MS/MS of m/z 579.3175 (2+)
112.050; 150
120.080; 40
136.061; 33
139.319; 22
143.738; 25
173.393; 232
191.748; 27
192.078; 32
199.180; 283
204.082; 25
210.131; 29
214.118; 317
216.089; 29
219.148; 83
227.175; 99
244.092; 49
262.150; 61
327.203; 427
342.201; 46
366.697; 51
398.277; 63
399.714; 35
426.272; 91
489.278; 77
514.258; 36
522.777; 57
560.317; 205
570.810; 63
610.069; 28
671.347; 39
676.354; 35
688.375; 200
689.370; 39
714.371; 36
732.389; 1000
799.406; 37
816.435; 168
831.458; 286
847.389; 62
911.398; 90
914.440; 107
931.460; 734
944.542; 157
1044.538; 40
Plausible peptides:
1) LLDQQANLSR	0.99
Modified residues: none; Calculated monoisotopic mass: 1156.6200 Da; Intensity explained: 40%; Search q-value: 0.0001; From protein: Sensor histidine kinase DesK (desK2, A0A0D8FT34); Observed mass: 1156.620 Da; Residues whose order the peaks leave open: N7-L8, S9-R10
Peaks accounted for: 199.180 -> a2, 227.175 -> b2, 262.150 -> y2, 342.201 -> b3, 399.714 -> y7-H2O(2+), 489.278 -> y4, 514.258 -> y9-NH3(2+), 522.777 -> y9(2+), 560.317 -> y5, 570.810 -> precursor-NH3(2+), 671.347 -> y6-NH3, 688.375 -> y6, 799.406 -> y7-NH3, 816.435 -> y7, 914.440 -> y8-NH3, 931.460 -> y8, 1044.538 -> y9

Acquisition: The sample under study is from Ferrimicrobium acidiphilum DSM 19497. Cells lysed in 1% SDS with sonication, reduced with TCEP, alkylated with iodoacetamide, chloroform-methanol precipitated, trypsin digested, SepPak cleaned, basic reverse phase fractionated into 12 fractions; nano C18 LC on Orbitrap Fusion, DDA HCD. The sample: run type: fraction series; strain: DSM 19497; material: cells; fraction: basic reverse phase fraction 08. Peptides were produced with trypsin as the protease. MS/MS on Orbitrap Fusion, fragmentation by HCD.